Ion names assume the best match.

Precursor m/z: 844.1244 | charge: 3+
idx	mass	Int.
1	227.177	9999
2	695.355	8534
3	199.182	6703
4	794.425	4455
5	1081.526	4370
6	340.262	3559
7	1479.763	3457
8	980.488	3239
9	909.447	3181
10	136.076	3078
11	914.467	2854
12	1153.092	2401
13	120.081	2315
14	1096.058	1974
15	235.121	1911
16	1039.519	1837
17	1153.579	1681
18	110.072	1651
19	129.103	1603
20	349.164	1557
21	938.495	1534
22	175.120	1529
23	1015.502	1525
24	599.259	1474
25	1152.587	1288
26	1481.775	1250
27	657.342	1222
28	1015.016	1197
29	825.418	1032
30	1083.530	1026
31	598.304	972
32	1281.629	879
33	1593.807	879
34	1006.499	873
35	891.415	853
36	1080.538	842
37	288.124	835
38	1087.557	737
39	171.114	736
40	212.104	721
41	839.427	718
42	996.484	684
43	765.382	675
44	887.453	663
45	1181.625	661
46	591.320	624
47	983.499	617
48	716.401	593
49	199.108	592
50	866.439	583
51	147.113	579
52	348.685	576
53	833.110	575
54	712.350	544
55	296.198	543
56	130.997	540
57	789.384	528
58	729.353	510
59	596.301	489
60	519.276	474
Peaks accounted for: y1 at 175.120; y4 at 598.304; y5 at 695.355; y6 at 794.425; y7 at 909.447; y8 at 980.488; y9 at 1081.526; y13 at 1479.763; y14 at 1593.807; y16^2 at 914.467; y18^2 at 1039.519; y19^2 at 1096.058; y20^2 at 1152.587; b2 at 227.177; b3 at 340.262; y19-NH3^2 at 1087.557; b13-H2O^2 at 716.401; a2 at 199.182; internal PT-CO at 171.114; internal PT at 199.108; internal NP at 212.104; internal PH at 235.121; internal PHN at 349.164; imm. H at 110.072; imm. F at 120.081; imm. Y at 136.076; y20^2 iso1 at 1153.092
Matches:
1. LLIISYPHNPTTVTADVPFFER | high, 99%
Modified residues: none; Backbone bonds with an ion: 13 of 21; Protein: Aminotransferase (C3Y92_13280, A0A4P6HN30); Protein positions: 168-189; Precursor neutral mass: 2529.351 Da

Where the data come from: Sample details: material: cells; genotype: wild type; treatment: electron donor: methanol; dose: 20 mM; medium: sulfate basal medium with cobalt and vitamin B12; time: mid-exponential phase. The enzyme used for digestion was trypsin. The instrument in this experiment was Orbitrap Exploris 480; ions were fragmented by HCD.